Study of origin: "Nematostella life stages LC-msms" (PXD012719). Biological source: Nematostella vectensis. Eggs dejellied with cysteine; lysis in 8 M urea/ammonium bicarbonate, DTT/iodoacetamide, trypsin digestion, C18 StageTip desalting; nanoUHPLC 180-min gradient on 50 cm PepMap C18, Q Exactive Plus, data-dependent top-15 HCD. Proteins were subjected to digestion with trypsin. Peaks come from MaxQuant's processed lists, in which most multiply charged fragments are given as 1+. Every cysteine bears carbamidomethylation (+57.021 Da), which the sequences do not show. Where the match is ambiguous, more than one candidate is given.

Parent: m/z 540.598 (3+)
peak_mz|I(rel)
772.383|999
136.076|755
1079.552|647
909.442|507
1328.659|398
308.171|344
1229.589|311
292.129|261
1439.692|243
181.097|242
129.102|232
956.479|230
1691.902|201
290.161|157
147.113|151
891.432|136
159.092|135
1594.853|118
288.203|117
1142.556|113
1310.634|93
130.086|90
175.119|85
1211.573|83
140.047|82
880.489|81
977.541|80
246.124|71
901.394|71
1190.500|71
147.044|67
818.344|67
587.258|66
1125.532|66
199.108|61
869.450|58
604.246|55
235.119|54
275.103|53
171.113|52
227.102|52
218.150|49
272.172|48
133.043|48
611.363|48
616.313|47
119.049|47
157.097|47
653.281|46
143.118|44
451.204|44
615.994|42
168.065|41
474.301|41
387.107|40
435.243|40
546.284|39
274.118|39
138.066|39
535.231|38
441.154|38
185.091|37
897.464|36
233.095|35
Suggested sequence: YQVSWSEEHKQAK (very high, 99%)
Monoisotopic mass: 1618.7740 Da
Explained intensity: 38%
Observed mass: 1618.772 Da
Order not shown by the fragments: Y1-Q2, K10-Q11
Identified fragments:
y1-H2O 129.102
y1-NH3 130.086
imm(Y) 136.076
y1 147.113
imm(W) 159.092
y2 218.150
b2-H2O 274.118
b2-NH3 275.103
b2 292.129
y4 474.301
y5 611.363
y7 869.450
y8 956.479
y9-NH3 1125.532
y9 1142.556
y10-H2O 1211.573
y10 1229.589
y11 1328.659
y12-NH3 1439.692